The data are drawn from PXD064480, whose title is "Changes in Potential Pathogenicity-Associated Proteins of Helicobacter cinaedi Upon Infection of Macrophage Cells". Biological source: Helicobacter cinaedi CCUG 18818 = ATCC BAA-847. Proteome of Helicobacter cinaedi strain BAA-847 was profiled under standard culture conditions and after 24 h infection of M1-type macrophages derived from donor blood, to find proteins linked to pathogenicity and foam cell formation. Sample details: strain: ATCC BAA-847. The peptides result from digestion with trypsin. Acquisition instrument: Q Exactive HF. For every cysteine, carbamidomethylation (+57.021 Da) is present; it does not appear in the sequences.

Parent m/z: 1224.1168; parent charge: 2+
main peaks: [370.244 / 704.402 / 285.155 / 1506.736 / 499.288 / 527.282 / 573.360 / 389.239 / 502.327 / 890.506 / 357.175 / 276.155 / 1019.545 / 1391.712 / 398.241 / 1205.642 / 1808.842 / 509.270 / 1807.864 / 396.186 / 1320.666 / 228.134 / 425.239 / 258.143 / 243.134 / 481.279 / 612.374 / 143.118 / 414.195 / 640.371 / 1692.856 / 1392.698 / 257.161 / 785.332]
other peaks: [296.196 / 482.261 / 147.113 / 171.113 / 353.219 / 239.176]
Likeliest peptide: GLGGIEIDSVDADSVESVMALIEK (prob. 99%)
Protein: Saccharopine dehydrogenase (LYS1, A0AAI8QG28) | Protein positions: 51-74 | Residues whose order the peaks leave open: G1-L2, D8-V10, S14-V15, S17-V18
Annotation: a2 = 143.118 | y1 = 147.113 | b2 = 171.113 | b3 = 228.134 | int(IE) = 243.134 | a4 = 257.161 | y2-H2O = 258.143 | y2 = 276.155 | b4 = 285.155 | int(GGIE) = 357.175 | a5 = 370.244 | y3 = 389.239 | b5 = 398.241 | a6 = 499.288 | y4 = 502.327 | b6-H2O = 509.270 | b6 = 527.282 | y5 = 573.360 | a7 = 612.374 | b7 = 640.371 | y6 = 704.402 | y8 = 890.506 | y9 = 1019.545 | y11 = 1205.642 | y12 = 1320.666 | y13 = 1391.712 | y14 = 1506.736 | y17 = 1807.864